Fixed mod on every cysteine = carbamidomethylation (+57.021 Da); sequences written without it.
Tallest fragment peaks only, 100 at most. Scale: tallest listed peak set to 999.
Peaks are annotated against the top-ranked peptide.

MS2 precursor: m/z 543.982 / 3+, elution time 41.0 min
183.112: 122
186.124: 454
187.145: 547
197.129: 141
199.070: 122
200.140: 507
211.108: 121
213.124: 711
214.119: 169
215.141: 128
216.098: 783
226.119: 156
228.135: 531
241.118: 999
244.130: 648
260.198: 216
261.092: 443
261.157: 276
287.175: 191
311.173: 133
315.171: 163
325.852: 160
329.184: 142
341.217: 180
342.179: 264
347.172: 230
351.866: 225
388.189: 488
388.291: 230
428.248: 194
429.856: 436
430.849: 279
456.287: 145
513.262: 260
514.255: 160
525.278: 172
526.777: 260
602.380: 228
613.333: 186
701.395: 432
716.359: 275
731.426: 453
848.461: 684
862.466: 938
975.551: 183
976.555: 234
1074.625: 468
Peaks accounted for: 187.145 (a2), 197.129 (b2-H2O), 215.141 (b2), 260.198 (y2), 311.173 (b3-H2O), 329.184 (b3), 341.217 (int. QVI), 342.179 (int. NVQ), 388.291 (y3), 428.248 (b4), 602.380 (y5), 731.426 (y6), 862.466 (y7), 975.551 (y8), 1074.625 (y9)
Best match: ITNVQVIMEVDKLK
Confidence: 99%
Other possibilities: none
Modifications: none
Chemical formula: C72H128N18O22S
Theoretical neutral mass: 1628.9171 Da
Bonds covered: 10 of 13
Measured neutral mass: 1628.924 Da
Residues whose order the peaks leave open: I1-T2, V10-D11, L13-K14

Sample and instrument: Protein cleavage by trypsin. Fragmentation: HCD; instrument: Q Exactive.